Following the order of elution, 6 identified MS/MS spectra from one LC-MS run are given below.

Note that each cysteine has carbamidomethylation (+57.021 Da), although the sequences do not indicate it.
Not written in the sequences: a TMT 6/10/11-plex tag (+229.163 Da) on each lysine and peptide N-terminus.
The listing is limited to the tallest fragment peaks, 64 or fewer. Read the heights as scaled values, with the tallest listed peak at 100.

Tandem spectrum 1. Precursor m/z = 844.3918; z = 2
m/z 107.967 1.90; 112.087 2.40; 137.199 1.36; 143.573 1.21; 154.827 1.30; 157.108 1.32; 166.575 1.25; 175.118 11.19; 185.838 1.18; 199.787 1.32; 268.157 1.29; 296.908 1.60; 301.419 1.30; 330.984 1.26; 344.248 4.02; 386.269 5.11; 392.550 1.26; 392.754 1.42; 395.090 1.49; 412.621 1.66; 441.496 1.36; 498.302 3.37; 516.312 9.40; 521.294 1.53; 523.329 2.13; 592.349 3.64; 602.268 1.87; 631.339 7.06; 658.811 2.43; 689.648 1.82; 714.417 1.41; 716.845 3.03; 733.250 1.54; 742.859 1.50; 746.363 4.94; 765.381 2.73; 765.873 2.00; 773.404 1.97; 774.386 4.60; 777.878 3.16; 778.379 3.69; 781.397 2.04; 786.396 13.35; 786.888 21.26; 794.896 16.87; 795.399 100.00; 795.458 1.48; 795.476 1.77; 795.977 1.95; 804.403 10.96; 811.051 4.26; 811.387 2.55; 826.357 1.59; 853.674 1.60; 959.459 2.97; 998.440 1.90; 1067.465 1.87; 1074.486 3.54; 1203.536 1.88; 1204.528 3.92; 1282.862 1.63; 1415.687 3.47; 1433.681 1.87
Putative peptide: RHS(+79.97)HDDDELVR - firm, 99%
PTMs: phosphorylation on S3; From protein: Cytochrome P450 1A (cyp1a, Q8UW07); Species: Danio rerio; Measured neutral mass: 1686.769 Da
Marked peaks: 795.399 -> precursor-H3PO4²⁺, 175.118 -> y1, 516.312 -> y4, 631.339 -> y5, 386.269 -> b1, 746.363 -> y6, 1204.528 -> y10-H3PO4, 592.349 -> b3-H3PO4, 1074.486 -> b7-H3PO4, 1415.687 -> b10-H3PO4, 498.302 -> y4-H2O, 959.459 -> b6-H3PO4, 658.811 -> b9-H3PO4²⁺, 112.087 -> immonium R-NH3, 523.329 -> b2, 998.440 -> y8, 1203.536 -> b8-H3PO4, 1067.465 -> y9-H3PO4, 602.268 -> b8-H3PO4²⁺, 157.108 -> y1-H2O

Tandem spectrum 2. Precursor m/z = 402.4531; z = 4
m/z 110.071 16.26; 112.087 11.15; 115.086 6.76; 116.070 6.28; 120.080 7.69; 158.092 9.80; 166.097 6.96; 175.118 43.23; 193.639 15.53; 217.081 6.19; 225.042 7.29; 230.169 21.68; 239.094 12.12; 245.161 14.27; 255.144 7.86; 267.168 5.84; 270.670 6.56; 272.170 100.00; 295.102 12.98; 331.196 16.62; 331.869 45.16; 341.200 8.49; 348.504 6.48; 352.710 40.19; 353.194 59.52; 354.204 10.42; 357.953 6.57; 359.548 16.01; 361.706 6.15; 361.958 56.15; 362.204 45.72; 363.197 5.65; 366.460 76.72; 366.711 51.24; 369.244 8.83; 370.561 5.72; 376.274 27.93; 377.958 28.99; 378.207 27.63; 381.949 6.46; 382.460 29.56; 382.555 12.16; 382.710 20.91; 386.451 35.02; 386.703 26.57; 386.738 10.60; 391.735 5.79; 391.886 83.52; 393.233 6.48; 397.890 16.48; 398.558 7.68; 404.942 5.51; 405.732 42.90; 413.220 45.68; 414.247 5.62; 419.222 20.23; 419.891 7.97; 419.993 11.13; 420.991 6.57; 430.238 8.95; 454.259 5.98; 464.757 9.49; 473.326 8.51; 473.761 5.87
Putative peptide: RMPGRPPM(+15.99)S(+79.97)PR - good, 90%; alternatively RM(+15.99)PGRPPMS(+79.97)PR - speculative, 10%
PTMs: oxidation on M8 and phosphorylation on S9; From protein: Zinc finger CCCH domain-containing protein 18 (zc3h18, Q1LUE5); Species: Danio rerio; Measured neutral mass: 1605.783 Da
Marked peaks, assuming the first: 272.170 -> y2, 175.118 -> y1, 405.732 -> b5-NH3²⁺, 386.451 -> precursor-CH4SO⁴⁺, 377.958 -> precursor-H3PO4⁴⁺, 378.207 -> precursor-H3PO4⁴⁺ 13C, 386.703 -> precursor-CH4SO⁴⁺ 13C, 230.169 -> cleaved tag, 193.639 -> b1²⁺, 112.087 -> immonium R-NH3, 158.092 -> y1-NH3, 341.200 -> b7³⁺, 255.144 -> y2-NH3, 454.259 -> b6-NH3²⁺, 414.247 -> b5²⁺

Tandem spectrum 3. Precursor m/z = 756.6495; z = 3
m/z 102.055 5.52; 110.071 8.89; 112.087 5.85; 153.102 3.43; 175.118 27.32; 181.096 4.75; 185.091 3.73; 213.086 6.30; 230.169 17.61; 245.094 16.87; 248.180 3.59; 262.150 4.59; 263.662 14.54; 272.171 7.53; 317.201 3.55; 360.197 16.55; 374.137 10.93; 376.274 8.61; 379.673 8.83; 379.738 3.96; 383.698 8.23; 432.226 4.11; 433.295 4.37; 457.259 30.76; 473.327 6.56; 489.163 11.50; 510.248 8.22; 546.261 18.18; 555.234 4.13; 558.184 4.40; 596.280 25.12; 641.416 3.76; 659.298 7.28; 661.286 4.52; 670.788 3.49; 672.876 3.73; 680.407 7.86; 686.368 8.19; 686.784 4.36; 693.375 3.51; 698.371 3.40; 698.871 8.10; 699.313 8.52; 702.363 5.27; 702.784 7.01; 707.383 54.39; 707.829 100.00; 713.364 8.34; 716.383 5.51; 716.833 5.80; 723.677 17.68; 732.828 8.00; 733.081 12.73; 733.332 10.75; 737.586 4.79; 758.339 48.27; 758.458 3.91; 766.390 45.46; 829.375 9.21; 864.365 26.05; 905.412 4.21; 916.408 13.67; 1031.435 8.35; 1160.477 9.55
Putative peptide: SAS(+79.97)PPDPM(+15.99)EDSAPDADANR - firm, 98%
PTMs: phosphorylation on S3 and oxidation on M8; From protein: Family with sequence similarity 193 member B (fam193b, A0A0R4ICN6); Species: Danio rerio; Measured neutral mass: 2266.927 Da
Marked peaks: 758.339 -> y7, 766.390 -> b6-H3PO4, 457.259 -> b3-H3PO4, 175.118 -> y1, 864.365 -> b6, 546.261 -> y5, 230.169 -> cleaved tag, 360.197 -> y3, 916.408 -> y9, 489.163 -> int DPM(+15.99)E, 374.137 -> int PM(+15.99)E, 1160.477 -> y11, 829.375 -> y8, 379.673 -> y7²⁺, 1031.435 -> y10, 702.784 -> y13²⁺, 112.087 -> immonium R-NH3, 102.055 -> immonium E, 661.286 -> y6, 555.234 -> b3, 317.201 -> b1, 670.788 -> y13-CH4SO²⁺

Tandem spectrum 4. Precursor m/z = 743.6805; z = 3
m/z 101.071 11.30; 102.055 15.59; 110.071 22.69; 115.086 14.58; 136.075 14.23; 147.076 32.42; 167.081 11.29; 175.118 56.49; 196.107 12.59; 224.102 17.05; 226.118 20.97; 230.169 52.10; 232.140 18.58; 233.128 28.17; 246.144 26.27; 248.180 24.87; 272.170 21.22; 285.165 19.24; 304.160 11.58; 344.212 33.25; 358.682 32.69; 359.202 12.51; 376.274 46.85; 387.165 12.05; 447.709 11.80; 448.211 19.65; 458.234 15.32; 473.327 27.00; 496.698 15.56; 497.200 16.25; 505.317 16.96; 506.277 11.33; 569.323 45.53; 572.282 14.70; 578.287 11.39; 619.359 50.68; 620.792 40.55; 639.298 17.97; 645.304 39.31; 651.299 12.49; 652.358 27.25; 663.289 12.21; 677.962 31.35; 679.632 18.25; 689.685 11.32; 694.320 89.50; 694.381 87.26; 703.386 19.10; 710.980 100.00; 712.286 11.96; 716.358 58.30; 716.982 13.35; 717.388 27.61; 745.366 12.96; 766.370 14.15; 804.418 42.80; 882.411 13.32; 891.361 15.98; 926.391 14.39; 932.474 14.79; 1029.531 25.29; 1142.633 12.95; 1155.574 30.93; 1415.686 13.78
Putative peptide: NPQM(+15.99)PYGS(+79.97)PQSGSTLSPR - firm, 99%
PTMs: oxidation on M4 and phosphorylation on S8; From protein: AT-rich interactive domain-containing protein 1A (arid1ab, A0A8M9PSC1); Species: Danio rerio; Measured neutral mass: 2228.020 Da
Marked peaks: 716.358 -> b4, 175.118 -> y1, 230.169 -> cleaved tag, 569.323 -> b3, 804.418 -> y8, 344.212 -> b1, 1155.574 -> y12-H3PO4, 717.388 -> y7, 652.358 -> b4-CH4SO, 1029.531 -> y10, 272.170 -> y2, 932.474 -> y9, 136.075 -> immonium Y, 1415.686 -> y14-H3PO4, 359.202 -> y3, 578.287 -> y12-H3PO4²⁺, 101.071 -> immonium Q

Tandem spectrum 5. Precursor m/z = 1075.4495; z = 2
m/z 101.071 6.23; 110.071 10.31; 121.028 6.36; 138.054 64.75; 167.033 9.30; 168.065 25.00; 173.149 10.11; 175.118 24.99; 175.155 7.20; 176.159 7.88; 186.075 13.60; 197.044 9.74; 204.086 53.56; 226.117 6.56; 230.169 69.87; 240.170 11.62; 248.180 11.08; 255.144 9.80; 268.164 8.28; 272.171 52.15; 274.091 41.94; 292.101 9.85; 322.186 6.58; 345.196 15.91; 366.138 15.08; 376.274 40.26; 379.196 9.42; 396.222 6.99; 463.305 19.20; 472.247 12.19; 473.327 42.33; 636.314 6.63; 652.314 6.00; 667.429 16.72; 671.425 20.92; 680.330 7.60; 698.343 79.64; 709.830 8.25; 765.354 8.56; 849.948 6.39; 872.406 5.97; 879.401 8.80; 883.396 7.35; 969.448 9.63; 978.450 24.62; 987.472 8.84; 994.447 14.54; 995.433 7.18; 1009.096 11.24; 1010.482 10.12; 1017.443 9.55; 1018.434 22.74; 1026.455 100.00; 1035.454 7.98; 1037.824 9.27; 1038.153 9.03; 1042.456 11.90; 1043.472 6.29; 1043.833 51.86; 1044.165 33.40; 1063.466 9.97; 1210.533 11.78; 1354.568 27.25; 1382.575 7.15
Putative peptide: DYQENYQS(+79.97)DPEAEPR - firm, 99%
PTMs: phosphorylation on S8; From protein: Y-box-binding protein 1 (ybx1, B5DE31); Species: Danio rerio; Measured neutral mass: 2148.884 Da
Marked peaks: 1026.455 -> precursor-H3PO4²⁺, 698.343 -> y6, 230.169 -> cleaved tag, 272.171 -> y2, 1354.568 -> b9-H3PO4, 175.118 -> y1, 345.196 -> b1, 472.247 -> y4, 1042.456 -> b6, 255.144 -> y2-NH3, 879.401 -> b5, 765.354 -> b4, 680.330 -> y6-H2O, 636.314 -> b3, 101.071 -> immonium Q

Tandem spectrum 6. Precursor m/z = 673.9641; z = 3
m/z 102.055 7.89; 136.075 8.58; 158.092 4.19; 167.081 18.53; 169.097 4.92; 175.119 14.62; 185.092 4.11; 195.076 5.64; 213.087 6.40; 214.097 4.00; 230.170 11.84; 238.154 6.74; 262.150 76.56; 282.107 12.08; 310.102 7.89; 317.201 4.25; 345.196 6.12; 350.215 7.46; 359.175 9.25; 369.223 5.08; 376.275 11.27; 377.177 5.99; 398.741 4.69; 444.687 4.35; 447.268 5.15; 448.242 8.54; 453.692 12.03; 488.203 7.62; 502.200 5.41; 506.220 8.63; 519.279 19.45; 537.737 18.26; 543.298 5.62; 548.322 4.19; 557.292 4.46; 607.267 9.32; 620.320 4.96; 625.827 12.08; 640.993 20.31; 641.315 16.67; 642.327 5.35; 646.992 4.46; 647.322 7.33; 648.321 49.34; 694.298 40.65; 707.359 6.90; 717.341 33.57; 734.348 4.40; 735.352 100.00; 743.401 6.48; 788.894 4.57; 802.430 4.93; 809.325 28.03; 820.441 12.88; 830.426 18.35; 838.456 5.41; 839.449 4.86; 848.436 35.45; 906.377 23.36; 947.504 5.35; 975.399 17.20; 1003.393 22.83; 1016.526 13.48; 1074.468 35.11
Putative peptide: SMAESIVS(+79.97)PDSTEDSR - firm, 99%
PTMs: phosphorylation on S8; From protein: M-phase phosphoprotein 8 (mphosph8, B0S768); Species: Danio rerio; Measured neutral mass: 2018.870 Da
Marked peaks: 735.352 -> b5, 262.150 -> y2, 648.321 -> b4, 694.298 -> y6, 848.436 -> b6, 1074.468 -> y10-H3PO4, 717.341 -> b5-H2O, 809.325 -> y7, 906.377 -> y8, 519.279 -> b3, 830.426 -> b6-H2O, 537.737 -> y10-H3PO4²⁺, 975.399 -> y9-H3PO4, 175.119 -> y1, 1016.526 -> b8-H3PO4, 820.441 -> a6, 453.692 -> y8²⁺, 230.170 -> cleaved tag, 607.267 -> y5, 506.220 -> y4, 448.242 -> b2, 102.055 -> immonium E, 707.359 -> a5, 213.087 -> int PD, 377.177 -> y3, 947.504 -> b7, 444.687 -> y8-H2O²⁺, 317.201 -> b1, 158.092 -> y1-NH3, 185.092 -> int PD-CO

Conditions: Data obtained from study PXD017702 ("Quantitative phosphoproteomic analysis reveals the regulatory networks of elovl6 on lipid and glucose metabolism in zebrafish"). The sample under study is from Danio rerio. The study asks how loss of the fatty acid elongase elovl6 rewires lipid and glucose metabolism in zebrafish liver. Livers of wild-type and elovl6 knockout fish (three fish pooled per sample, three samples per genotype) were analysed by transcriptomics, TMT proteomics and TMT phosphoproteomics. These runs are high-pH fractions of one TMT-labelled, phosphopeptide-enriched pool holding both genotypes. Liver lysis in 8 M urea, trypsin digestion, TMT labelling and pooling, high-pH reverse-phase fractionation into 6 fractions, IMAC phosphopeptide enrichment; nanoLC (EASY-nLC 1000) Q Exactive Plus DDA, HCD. Recorded for this sample: material: liver; extract: IMAC phosphopeptide enrichment; tmt mix: wild type and elovl6 knockout livers. For digestion, trypsin was used. Instrument = Q Exactive Plus; fragmentation = HCD.